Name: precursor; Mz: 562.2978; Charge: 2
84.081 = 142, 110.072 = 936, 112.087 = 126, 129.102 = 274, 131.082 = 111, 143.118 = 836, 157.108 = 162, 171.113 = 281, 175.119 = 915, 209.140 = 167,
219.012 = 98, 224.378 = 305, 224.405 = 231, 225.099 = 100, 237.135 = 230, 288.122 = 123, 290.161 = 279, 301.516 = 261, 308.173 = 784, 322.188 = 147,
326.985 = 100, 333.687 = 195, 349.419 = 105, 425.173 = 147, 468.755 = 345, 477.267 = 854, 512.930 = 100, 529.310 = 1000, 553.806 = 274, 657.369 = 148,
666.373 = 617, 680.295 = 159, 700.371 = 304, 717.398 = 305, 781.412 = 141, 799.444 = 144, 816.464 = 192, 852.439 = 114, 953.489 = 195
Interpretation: AVTADHPASVR
Reliability: very high
Modified residues: none
Theoretical neutral mass: 1122.5782 Da
Precursor mass error: +2.6 ppm
Backbone bonds with an ion: 5 of 10
Interpreted peaks: imm(H) 110.072 | imm(R-NH3) 112.087 | a2+ 143.118 | y1-H2O+ 157.108 | b2+ 171.113 | y1+ 175.119 | int. TAD 288.122 | y6++ 333.687 | y5+ 529.310 | y6+ 666.373 | y8+ 852.439 | y9+ 953.489

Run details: Source species: Streptomyces peucetius subsp. caesius. The proteins underwent trypsin digestion. MS2 spectra: HCD, acquired on Q Exactive HF.